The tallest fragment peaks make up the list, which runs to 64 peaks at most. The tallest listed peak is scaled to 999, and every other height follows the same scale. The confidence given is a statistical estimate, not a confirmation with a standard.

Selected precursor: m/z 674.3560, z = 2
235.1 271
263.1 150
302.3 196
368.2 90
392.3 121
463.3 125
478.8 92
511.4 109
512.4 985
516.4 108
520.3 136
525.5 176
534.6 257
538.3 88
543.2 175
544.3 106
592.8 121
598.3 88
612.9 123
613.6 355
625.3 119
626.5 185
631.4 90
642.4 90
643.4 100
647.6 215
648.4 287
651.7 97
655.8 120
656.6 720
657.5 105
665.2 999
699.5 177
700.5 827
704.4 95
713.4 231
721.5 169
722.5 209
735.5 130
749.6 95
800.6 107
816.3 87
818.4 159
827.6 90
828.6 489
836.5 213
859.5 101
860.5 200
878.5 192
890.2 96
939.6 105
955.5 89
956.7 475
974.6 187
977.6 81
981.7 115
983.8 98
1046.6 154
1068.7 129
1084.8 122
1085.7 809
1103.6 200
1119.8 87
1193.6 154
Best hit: YVEQQSTPIFK(+8)
Confidence in the match: almost certain, 99%
Calculated monoisotopic mass: 1346.6962 Da | Bonds covered: 8 of 10 | Organism: Staphylococcus aureus
Fragment matches:
665.2,p-H2O²⁺
512.4,y4
700.5,y6
1085.7,y9
828.6,y7
956.7,y8
613.6,y5
648.4,b5
836.5,b7
302.3,y2
818.4,b7-H2O
1046.6,b9
1193.6,b10
263.1,b2
520.3,b4
735.5,b6
392.3,b3
939.6,y8-NH3
631.4,b5-NH3

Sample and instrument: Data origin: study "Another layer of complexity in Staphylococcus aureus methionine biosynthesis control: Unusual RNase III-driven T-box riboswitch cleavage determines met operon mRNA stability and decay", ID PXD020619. The biological material was derived from Staphylococcus aureus subsp. aureus str. Newman. Protease for the digest: trypsin. Tandem mass spectra were obtained by CID. MS2 resolution: low (0.5 m/z tolerance).